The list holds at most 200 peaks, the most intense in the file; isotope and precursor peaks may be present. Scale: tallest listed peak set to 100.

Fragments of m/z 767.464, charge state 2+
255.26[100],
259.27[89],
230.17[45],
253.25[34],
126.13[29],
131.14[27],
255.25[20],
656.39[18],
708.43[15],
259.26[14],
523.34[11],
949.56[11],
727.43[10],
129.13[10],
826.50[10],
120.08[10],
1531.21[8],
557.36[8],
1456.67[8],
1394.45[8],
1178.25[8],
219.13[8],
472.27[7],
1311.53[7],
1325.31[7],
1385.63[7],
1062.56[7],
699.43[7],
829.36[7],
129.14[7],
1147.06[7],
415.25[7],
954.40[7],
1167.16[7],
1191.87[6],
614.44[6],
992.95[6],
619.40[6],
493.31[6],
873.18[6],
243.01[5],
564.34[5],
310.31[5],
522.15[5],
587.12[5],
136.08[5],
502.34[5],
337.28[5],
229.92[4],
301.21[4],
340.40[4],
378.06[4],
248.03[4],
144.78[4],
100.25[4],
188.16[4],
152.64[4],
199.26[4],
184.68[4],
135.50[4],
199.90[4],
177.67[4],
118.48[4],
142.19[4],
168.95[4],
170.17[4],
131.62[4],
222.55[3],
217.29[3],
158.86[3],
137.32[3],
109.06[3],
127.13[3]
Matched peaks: y2 +FK(tmt) at 523.34; y4 +GQ at 708.43; y7 +AAV at 949.56; b1 +(tmt)-A at 301.21; b2 +N at 415.25; b3 +G at 472.27; b5 +LA at 656.39; b6 +A at 727.43; b7 +V at 826.50; a6 at 699.43; immonium F at 120.08; cleaved tag at 230.17; reporter at 126.13; reporter at 127.13; reporter at 129.13; reporter at 129.14; reporter at 131.14
Interpretation: (tmt)-ANGLAAVGQFK(tmt), probability 0.99
PTMs: a TMT 6/10/11-plex tag on the N-terminus and a TMT 6/10/11-plex tag on K11
Formula: C64[13C]8H118N16[15N]2O18
Calculated monoisotopic mass: 1532.9081 Da
Share of listed intensity explained: 31%
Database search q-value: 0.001
From protein: Fructose-bisphosphate aldolase (MGAL_10B028849, A0A8B6BVI8)
Position in protein: 336-346
Observed mass: 1532.913 Da
Stretches of unproven order: G8-Q9, F10-K11

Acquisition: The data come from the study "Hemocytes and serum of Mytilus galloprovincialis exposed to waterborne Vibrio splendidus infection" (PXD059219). Sample: Mytilus galloprovincialis. The sample: run type: fraction series; material: hemocytes; tmt mix: 5 control and 5 Vibrio splendidus infected pools; fraction: high pH fraction 7. Protein digestion was performed with trypsin. Mass spectrometer used: LTQ Orbitrap Elite.